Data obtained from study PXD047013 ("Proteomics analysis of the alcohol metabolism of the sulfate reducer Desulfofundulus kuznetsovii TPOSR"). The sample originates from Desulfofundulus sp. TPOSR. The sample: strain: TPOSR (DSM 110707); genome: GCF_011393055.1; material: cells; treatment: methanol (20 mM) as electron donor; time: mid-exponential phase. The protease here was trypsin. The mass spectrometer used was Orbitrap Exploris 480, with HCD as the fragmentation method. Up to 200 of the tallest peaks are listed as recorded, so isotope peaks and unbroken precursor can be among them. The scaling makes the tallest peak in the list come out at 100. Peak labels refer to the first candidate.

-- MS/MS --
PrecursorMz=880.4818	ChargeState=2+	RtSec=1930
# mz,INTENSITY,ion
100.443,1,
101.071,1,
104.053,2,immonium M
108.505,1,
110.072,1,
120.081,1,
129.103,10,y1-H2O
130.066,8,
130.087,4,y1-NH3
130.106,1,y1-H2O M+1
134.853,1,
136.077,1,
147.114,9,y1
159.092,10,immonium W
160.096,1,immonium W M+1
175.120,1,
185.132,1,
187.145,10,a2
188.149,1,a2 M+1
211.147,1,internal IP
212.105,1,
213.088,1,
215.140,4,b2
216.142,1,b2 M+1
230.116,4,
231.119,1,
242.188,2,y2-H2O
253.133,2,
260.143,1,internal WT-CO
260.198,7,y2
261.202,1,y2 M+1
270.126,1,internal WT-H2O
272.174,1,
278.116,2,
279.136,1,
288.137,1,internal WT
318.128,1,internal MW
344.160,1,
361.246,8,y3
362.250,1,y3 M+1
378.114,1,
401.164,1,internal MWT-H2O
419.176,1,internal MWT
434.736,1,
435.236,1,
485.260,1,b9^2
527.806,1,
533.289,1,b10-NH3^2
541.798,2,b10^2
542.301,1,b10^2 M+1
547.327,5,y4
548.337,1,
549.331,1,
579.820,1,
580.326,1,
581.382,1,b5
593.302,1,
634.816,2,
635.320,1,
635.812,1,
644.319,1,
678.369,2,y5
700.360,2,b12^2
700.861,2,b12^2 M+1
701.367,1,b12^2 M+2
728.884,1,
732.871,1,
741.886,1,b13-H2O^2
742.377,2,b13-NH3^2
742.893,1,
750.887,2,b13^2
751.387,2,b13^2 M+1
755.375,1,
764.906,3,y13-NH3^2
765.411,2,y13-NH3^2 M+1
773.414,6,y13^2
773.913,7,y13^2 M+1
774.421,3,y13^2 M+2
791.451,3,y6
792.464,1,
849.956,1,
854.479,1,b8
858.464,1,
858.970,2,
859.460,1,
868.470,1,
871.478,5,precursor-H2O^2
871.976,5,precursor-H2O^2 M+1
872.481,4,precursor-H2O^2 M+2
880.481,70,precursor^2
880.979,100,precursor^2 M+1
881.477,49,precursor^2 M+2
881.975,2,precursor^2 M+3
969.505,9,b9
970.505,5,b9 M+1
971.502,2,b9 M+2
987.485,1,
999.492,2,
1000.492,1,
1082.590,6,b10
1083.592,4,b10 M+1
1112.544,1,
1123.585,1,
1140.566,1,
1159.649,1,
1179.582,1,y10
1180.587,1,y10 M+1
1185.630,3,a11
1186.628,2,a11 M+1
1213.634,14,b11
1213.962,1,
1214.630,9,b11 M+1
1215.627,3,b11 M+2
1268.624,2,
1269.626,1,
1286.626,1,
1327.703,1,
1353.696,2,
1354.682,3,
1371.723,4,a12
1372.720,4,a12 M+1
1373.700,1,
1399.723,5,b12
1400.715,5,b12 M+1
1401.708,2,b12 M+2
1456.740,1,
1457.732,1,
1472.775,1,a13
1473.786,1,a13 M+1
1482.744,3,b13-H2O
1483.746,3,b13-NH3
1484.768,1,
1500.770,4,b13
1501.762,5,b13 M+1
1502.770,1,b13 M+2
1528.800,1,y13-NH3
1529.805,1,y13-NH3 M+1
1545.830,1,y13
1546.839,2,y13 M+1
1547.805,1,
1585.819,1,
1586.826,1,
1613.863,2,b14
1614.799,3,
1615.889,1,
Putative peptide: TIPLRGSEDIMWTIK
Estimated confidence: near certain
Molecular formula: C79H130N20O23S | Monoisotopic mass: 1758.9338 Da | Bonds covered: 9 of 14 | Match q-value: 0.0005 | Specificity: one end was not made by the enzyme | Order not shown by the fragments: T1-I2, P3-R5, G6-E8